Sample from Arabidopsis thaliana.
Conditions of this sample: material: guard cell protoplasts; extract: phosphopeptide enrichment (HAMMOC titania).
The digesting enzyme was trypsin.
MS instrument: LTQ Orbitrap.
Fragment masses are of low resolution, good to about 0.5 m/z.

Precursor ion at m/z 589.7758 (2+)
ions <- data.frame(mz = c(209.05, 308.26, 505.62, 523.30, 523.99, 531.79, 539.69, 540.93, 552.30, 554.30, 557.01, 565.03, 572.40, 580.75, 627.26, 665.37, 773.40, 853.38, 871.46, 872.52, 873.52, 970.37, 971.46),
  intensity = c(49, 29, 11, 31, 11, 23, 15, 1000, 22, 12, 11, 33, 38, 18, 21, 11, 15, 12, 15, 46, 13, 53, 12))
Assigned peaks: 627.26 (y5), 970.37 (y8 +VED), 209.05 (b2 +AH), 308.26 (b3 +V), 552.30 (b5 +ED), 665.37 (b6 +I), 773.40 (y7-H3PO4), 872.52 (y8-H3PO4), 540.93 (precursor-H3PO4++), 873.52 (y8-H3PO4 M+1), 971.46 (y8 M+1)
First choice: AHVEDITVS[Phospho]K
Confidence: 0.65
Close rivals: AHVEDIT[Phospho]VSK, 0.30
The site of the modification is ambiguous.
Measured neutral mass: 1177.537 Da